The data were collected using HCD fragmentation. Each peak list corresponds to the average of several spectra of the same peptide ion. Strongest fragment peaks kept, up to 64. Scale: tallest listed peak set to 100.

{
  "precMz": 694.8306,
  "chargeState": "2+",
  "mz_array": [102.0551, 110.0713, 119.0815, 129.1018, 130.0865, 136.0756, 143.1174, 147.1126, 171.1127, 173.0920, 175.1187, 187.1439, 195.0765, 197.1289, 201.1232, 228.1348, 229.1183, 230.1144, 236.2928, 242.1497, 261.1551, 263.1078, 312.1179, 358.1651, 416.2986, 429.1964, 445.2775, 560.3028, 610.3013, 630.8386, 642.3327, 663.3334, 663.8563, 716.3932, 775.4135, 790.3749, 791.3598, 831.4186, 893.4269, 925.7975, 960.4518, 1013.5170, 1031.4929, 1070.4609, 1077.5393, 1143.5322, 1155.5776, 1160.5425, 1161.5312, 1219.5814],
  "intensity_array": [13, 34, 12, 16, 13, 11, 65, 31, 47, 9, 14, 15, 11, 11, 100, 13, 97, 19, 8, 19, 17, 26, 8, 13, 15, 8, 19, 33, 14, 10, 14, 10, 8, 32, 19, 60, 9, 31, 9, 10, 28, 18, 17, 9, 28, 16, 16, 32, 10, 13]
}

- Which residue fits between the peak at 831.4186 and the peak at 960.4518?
  The two peaks differ by 129.0332; this matches glutamate (E), residue mass 129.0426.

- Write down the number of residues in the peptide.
  Length: 13 residues.

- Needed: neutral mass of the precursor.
  1387.647 Da; that is (m/z − 1.00728) times 2.

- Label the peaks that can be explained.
  201.1232  a2
229.1183  b2
560.3028  y5
716.3932  y7
1160.5425  y11
147.1126  y1
831.4186  y8
960.4518  y9
445.2775  y4
261.1551  y2
1031.4929  y10
129.1018  y1-H2O
102.0551  E immonium
130.0865  y1-NH3
228.1348  int. LN
1161.5312  y11 13C
429.1964  b4

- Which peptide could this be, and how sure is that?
  * VEEAEDGVDALNK | near certain, 99%

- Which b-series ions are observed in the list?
  b2 and b4.